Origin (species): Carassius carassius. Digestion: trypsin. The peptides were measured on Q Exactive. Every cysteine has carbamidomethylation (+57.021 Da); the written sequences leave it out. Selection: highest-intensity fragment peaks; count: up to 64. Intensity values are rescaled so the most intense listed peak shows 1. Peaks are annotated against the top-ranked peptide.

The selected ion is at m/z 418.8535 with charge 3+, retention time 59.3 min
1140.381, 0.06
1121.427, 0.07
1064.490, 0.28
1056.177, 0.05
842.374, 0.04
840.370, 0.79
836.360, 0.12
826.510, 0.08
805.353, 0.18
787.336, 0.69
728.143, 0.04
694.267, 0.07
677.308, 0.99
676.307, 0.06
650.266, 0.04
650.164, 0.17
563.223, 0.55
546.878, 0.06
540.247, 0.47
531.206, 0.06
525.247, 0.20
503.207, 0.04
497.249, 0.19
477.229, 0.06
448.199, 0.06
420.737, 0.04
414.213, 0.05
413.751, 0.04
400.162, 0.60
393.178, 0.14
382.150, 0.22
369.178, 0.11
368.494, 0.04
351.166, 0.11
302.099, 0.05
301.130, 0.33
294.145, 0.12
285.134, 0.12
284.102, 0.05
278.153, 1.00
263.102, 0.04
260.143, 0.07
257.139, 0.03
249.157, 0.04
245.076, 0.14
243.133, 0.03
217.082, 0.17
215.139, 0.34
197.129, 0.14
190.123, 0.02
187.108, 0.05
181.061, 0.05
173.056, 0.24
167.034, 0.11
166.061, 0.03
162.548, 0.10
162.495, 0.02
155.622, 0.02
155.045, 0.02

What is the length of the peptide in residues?
It has 10 residues.

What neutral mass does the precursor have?
1253.539 Da, obtained as 3 × (m/z − 1.00728).

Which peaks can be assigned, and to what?
y2 at 278.15, y5 at 677.31, y6 at 840.37, int. HFD at 400.16, int. YHFD at 563.22, y4 at 540.25, int. EI-28 at 215.14, int. YH at 301.13, y8-18 at 1064.49, b2 at 173.06, int. DE-28 at 217.08, int. DE at 245.08, y3 at 393.18, int. HF at 285.13, y2-18 at 260.14, int. HFDM at 531.21, y7^2 at 477.23, int. YHF at 448.20, b3 at 302.10, int. IYH at 414.21, int. FD at 263.10, int. EI at 243.13, int. HF-28 at 257.14, b2-18 at 155.05

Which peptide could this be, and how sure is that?
GDEIYHFDMK
Posterior probability: 0.99